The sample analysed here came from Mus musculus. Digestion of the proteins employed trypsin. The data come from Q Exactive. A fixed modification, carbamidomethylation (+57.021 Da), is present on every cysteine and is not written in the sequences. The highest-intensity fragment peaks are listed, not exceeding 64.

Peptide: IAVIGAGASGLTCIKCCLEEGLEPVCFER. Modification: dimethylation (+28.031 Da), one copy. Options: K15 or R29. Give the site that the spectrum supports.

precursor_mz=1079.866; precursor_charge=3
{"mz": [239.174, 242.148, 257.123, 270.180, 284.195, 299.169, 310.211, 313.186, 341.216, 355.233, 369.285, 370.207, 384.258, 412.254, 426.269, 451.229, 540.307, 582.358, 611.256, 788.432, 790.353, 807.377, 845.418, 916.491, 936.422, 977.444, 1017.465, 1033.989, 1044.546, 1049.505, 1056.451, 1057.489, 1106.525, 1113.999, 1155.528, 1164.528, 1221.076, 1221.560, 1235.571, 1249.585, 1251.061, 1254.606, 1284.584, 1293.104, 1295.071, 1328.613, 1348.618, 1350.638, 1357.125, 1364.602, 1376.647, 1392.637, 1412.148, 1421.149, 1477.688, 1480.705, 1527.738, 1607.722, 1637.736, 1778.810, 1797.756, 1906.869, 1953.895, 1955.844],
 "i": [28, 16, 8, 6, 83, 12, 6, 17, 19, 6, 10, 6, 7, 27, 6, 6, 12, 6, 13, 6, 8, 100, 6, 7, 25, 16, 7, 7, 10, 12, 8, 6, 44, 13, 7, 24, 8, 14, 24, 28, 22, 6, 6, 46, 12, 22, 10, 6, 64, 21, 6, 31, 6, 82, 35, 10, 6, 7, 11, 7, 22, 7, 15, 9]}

When tested against y6 at 807.377, y7 at 936.422 and y9 at 1106.525, the placement at K15 holds and the placement at R29 does not. K15 bears the modification, and the peptide is IAVIGAGASGLTCIK[Dimethyl]CCLEEGLEPVCFER.

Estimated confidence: fairly high, 90%
Assignments:
451.229: y3
611.256: y4
807.377: y6
936.422: y7
1049.505: y8
1106.525: y9
1235.571: y10
1364.602: y11
1477.688: y12
1637.736: y13
1797.756: y14
1953.895: y15
977.444: y15++
1033.989: y16++
1113.999: y17++
1164.528: y18++
1221.076: y19++
1249.585: y20++
1293.104: y21++
1328.613: y22++
1357.125: y23++
1392.637: y24++
1421.149: y25++
284.195: b3
582.358: b7
790.353: y6-NH3
1155.528: y18-H2O++
1284.584: y21-NH3++
1348.618: y23-NH3++
1412.148: y25-H2O++
242.148: int(IGA)
257.123: int(GAGA)
270.180: int(VIG)
299.169: int(IGAG)
341.216: int(AVIG)